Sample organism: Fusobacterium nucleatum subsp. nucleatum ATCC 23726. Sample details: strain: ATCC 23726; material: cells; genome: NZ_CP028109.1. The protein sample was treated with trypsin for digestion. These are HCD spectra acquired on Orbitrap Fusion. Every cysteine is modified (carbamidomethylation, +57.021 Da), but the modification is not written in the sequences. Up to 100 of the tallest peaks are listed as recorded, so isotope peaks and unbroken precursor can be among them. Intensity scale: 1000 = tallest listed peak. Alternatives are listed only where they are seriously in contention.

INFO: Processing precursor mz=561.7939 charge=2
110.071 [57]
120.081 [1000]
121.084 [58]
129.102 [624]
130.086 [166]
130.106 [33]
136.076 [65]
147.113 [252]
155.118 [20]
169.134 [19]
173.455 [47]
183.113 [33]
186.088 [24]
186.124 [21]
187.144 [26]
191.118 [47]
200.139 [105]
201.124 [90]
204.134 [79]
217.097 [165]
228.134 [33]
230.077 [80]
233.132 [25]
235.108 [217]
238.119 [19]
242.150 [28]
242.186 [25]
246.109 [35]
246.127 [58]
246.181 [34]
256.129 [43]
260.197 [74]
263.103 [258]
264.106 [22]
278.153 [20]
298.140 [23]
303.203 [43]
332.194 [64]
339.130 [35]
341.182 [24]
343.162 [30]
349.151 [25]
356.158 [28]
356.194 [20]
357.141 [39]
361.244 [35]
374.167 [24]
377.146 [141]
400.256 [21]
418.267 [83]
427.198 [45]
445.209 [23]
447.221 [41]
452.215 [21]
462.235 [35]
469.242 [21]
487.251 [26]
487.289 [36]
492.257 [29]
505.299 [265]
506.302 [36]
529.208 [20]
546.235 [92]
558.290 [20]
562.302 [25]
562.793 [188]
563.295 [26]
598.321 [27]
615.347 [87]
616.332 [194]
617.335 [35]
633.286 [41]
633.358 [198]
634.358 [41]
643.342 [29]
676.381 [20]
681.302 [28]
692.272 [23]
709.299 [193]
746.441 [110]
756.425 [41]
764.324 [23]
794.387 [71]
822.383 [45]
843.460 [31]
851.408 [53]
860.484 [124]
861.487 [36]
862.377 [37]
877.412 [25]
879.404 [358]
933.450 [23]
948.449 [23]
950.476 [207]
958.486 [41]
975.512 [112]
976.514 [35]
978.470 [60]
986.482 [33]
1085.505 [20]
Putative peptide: FDNIQSGTLK [99%]
Modifications: none
Residues whose order the peaks leave open: none
Identified fragments: 147.113 = y1; 260.197 = y2; 361.244 = y3; 418.267 = y4; 505.299 = y5; 633.358 = y6; 746.441 = y7; 860.484 = y8; 975.512 = y9; 263.103 = b2; 377.146 = b3; 129.102 = y1-18; 130.086 = y1-17; 242.186 = y2-18; 400.256 = y4-18; 487.289 = y5-18; 615.347 = y6-18; 616.332 = y6-17; 843.460 = y8-17; 958.486 = y9-17; 235.108 = a2; 349.151 = a3; 200.139 = int. NI-28; 228.134 = int. NI; 230.077 = int. DN; 242.150 = int. IQ; 246.109 = int. SGT; 343.162 = int. DNI; 356.194 = int. NIQ; 374.167 = int. QSGT; 120.081 = imm F; 121.084 = imm F iso1; 130.106 = y1-18 iso1; 264.106 = b2 iso1; 506.302 = y5 iso1; 617.335 = y6-17 iso1; 634.358 = y6 iso1; 861.487 = y8 iso1; 976.514 = y9 iso1